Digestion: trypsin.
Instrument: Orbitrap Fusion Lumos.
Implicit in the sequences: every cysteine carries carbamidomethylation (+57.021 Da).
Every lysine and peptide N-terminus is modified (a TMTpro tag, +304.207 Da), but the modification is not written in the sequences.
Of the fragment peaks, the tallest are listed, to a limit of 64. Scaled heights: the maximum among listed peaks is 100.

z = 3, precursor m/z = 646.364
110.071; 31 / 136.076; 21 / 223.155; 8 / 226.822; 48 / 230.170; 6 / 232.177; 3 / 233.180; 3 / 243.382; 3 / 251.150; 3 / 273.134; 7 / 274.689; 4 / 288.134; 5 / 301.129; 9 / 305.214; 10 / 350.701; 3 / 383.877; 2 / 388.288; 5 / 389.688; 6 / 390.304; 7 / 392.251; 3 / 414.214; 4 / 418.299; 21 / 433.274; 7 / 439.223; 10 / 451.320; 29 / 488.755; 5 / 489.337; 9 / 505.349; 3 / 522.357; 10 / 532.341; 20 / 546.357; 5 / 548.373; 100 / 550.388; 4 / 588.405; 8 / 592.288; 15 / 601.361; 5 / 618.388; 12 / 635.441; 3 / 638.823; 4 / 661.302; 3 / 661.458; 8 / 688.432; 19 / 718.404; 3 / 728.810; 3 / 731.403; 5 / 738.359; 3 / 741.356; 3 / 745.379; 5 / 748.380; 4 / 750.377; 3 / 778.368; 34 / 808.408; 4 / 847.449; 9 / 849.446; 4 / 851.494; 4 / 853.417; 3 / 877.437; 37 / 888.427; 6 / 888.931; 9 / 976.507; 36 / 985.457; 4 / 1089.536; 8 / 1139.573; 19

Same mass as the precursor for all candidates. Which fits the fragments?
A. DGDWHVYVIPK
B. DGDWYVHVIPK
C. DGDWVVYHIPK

Answer C: DGDWVVYHIPK.

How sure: very strong
Assigned peaks: Imm-H = 110.071, Imm-Y = 136.076, int(HI-CO) = 223.155, int(HI) = 251.150, int(YH-CO) = 273.134, y2^2 = 274.689, int(YH) = 301.129, tag ion = 305.214, a1 = 392.251, int(YHI) = 414.214, y1 = 451.320, y2 = 548.373, b3 = 592.288, b8^2 = 638.823, y3 = 661.458, a4 = 750.377, b4 = 778.368, a5 = 849.446, b5 = 877.437, b6 = 976.507, b7 = 1139.573